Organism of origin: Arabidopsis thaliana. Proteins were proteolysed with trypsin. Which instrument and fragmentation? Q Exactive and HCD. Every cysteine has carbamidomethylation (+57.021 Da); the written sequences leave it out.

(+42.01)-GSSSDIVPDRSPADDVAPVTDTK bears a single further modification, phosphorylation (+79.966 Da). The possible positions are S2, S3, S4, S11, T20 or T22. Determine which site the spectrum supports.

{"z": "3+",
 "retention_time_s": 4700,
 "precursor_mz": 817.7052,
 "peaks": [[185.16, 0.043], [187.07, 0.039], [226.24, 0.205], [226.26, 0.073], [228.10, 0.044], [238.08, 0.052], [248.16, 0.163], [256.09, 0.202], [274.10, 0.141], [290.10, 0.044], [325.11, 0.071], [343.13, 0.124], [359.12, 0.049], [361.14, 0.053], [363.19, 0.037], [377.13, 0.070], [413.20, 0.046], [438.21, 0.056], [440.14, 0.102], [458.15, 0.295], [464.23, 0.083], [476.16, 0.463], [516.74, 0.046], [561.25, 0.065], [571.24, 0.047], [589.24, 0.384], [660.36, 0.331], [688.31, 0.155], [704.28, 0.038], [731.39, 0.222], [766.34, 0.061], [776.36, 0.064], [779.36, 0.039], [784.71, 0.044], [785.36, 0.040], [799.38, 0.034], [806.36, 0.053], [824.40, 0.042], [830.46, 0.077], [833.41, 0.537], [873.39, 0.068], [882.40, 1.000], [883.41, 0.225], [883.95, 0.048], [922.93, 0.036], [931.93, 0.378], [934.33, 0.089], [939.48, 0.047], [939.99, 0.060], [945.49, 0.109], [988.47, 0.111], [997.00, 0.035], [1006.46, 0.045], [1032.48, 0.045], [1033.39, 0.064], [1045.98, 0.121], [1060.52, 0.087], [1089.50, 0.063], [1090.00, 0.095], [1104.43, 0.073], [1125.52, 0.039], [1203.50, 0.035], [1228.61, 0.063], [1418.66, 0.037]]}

The observation of b5 at 476.16, b6 at 589.24 and y17^2 at 931.93 is consistent with S11 and inconsistent with S4. The site that agrees with b5 at 476.16, b6 at 589.24 and y17^2 at 931.93 is S11 and not S3. Fits S11, not S2: b5 at 476.16, b6 at 589.24 and y17^2 at 931.93. The modification is placed on S11, which gives (+42.01)-GSSSDIVPDRS(+79.97)PADDVAPVTDTK.

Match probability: 99%
Peak labels: 248.16 y2, 363.19 y3, 464.23 y4, 660.36 y6, 731.39 y7, 830.46 y8, 945.49 y9, 1060.52 y10, 1228.61 y12, 776.36 y14^2, 882.40 y16^2, 931.93 y17^2, 988.47 y18^2, 1045.98 y19^2, 1089.50 y20^2, 187.07 b2, 274.10 b3, 361.14 b4, 476.16 b5, 589.24 b6, 688.31 b7, 785.36 b8, 833.41 y16-H3PO4^2, 873.39 y16-H2O^2, 922.93 y17-H2O^2, 939.48 y18-H3PO4^2, 997.00 y19-H3PO4^2, 256.09 b3-H2O, 343.13 b4-H2O, 458.15 b5-H2O, 571.24 b6-H2O, 1125.52 b11-H3PO4, 561.25 a6, 290.10 internal SSD, 377.13 internal SSSD, 413.20 internal PVTD, 704.28 internal PDRS(+79.97)PA, 939.99 y18-H3PO4^2 isotope, 1090.00 y20^2 isotope